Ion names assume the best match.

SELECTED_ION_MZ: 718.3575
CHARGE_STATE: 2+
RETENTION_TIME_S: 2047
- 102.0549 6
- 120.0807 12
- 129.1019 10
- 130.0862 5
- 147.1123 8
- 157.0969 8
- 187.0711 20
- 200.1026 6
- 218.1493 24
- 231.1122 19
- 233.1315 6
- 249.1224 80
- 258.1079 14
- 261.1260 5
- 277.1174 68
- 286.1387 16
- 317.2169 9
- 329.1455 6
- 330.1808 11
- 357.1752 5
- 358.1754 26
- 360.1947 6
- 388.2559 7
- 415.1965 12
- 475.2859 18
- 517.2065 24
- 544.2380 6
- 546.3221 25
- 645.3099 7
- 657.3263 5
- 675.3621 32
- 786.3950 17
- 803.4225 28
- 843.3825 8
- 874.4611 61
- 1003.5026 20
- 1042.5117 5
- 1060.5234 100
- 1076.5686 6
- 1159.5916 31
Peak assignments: a1 (102.0549); immonium F (120.0807); y1-H2O (129.1019); y1-NH3 (130.0862); y1 (147.1123); int(VG) (157.0969); int(GE) (187.0711); int(AQ) (200.1026); y2 (218.1493); a2 (249.1224); int(QE) (258.1079); b2 (277.1174); int(VGE) (286.1387); y3 (317.2169); int(EAQ) (329.1455); int(VGEA) (357.1752); b3-H2O (358.1754); y4 (388.2559); b4-H2O (415.1965); y5 (475.2859); b5-H2O (544.2380); y6 (546.3221); y7 (675.3621); y8-NH3 (786.3950); y8 (803.4225); y9 (874.4611); y10 (1003.5026); y11-H2O (1042.5117); y11 (1060.5234); y12 (1159.5916)
Shortlist:
- EFVGEAQEASAVAK (prob. 0.99)
PTMs: none
Formula: C62H98N16O23
Calculated mass: 1434.6991 Da
Precursor mass error: +1.0 ppm
Cleavages seen: 12 of 13
Protein match: Nuclear protein localization protein 4 (SMACR_04337, A0A8S9A514)
Protein positions: 520-533
Precursor neutral mass: 1434.700 Da

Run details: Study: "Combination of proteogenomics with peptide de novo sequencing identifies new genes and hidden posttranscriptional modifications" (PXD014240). The sample analysed here came from Sordaria macrospora. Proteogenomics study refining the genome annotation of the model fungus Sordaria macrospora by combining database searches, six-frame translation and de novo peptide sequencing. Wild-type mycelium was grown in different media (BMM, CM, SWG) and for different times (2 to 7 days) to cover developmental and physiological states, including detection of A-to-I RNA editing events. Conditions of this sample: strain: R19027 (wild type); genotype: wild type; genome: PRJNA391581; material: mycelium; time: 7 days; medium: BMM liquid medium; method: trypsin digestion, pH 8. Digestion protease: trypsin.